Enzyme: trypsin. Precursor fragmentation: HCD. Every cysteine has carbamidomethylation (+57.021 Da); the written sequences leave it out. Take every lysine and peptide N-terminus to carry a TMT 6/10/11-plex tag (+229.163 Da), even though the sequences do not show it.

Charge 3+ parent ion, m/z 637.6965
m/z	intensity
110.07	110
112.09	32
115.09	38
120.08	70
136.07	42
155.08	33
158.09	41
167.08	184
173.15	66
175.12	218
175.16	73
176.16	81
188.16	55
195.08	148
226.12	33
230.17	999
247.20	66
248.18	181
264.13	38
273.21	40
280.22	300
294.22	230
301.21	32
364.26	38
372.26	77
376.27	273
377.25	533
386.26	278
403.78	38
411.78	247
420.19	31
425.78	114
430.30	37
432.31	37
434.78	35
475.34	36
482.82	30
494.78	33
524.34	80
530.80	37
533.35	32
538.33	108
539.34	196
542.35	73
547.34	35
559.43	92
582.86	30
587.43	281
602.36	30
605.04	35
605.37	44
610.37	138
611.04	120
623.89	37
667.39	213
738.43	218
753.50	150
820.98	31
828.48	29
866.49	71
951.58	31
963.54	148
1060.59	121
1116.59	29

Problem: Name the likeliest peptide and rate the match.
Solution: KPS(+79.97)PPQAGAYK
Reliability: 99%

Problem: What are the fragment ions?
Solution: [(136.07, "Imm-Y"), (226.12, "int. PQ"), (230.17, "whole tag"), (294.22, "b(1)^2+"), (376.27, "y(1)"), (377.25, "b(3)-H3PO4^2+"), (425.78, "b(4)-H3PO4^2+"), (530.80, "y(8)^2+"), (538.33, "b(6)-H3PO4^2+"), (539.34, "y(2)"), (559.43, "a(1)"), (587.43, "b(1)"), (602.36, "b(8)-H3PO4^2+"), (605.04, "p-H3PO4^3+"), (605.37, "p-H3PO4^3+ isotope"), (610.37, "y(3)"), (667.39, "y(4)"), (738.43, "y(5)"), (753.50, "b(3)-H3PO4"), (866.49, "y(6)"), (963.54, "y(7)"), (1060.59, "y(8)")]

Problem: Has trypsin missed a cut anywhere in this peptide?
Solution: None were missed.